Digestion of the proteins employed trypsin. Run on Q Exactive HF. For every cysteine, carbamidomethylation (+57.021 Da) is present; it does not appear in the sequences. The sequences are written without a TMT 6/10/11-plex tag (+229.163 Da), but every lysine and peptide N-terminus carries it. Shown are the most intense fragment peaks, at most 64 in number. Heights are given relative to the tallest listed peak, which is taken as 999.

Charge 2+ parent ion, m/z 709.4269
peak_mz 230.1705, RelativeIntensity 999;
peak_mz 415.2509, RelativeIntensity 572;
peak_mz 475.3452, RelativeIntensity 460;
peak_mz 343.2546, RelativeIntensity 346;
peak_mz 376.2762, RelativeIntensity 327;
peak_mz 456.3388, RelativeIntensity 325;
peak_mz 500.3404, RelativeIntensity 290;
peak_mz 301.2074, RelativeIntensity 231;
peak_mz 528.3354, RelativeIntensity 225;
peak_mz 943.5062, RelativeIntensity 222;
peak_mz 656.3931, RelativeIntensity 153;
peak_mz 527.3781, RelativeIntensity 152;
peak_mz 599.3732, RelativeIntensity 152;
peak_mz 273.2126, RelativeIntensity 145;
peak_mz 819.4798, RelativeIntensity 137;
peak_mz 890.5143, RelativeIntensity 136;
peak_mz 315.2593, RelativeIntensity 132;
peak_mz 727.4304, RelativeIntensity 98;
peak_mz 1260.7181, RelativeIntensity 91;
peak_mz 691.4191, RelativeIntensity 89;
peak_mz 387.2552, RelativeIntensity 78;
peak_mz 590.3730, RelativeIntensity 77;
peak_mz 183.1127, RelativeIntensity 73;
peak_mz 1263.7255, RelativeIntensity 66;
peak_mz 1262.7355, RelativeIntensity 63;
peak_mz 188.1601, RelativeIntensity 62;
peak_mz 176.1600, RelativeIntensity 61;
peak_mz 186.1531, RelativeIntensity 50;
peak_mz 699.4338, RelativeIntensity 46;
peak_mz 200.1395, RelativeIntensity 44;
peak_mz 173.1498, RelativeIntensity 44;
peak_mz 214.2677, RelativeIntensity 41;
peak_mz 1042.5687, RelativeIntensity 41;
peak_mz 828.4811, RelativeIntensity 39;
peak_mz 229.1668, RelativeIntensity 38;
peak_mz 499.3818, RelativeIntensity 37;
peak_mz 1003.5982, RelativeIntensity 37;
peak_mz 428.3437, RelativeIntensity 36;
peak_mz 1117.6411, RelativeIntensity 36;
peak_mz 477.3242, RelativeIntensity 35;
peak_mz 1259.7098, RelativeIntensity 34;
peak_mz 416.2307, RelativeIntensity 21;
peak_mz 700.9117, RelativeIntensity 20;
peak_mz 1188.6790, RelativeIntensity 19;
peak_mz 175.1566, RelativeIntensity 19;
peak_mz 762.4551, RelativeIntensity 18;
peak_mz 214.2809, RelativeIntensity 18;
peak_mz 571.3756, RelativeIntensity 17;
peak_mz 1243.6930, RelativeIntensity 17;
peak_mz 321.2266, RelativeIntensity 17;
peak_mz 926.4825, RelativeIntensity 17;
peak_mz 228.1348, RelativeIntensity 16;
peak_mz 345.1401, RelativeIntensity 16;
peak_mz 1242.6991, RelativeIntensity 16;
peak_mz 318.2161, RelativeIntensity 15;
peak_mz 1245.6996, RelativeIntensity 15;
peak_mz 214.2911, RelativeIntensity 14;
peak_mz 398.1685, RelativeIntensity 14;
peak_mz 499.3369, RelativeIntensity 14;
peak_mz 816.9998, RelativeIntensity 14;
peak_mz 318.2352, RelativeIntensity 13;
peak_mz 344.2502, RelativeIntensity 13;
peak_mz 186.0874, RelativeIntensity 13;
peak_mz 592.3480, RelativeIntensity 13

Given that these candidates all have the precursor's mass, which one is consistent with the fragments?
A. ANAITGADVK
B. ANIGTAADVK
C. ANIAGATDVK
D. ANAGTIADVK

The answer is C, ANIAGATDVK. b and y ions matched in the spectrum: 12 for A, 12 for B, 18 for C and 10 for D.

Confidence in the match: firm
Annotated peaks: 376.2762 (y1), 475.3452 (y2), 590.3730 (y3), 691.4191 (y4), 762.4551 (y5), 819.4798 (y6), 890.5143 (y7), 1003.5982 (y8), 1117.6411 (y9), 301.2074 (b1), 415.2509 (b2), 528.3354 (b3), 599.3732 (b4), 656.3931 (b5), 727.4304 (b6), 828.4811 (b7), 943.5062 (b8), 1042.5687 (b9), 926.4825 (b8-NH3), 273.2126 (a1), 387.2552 (a2), 500.3404 (a3), 571.3756 (a4), 699.4338 (a6), 700.9117 (prec-NH3²⁺), 200.1395 (NI-CO internal), 228.1348 (NI internal), 345.1401 (GATD internal), 230.1705 (intact tag)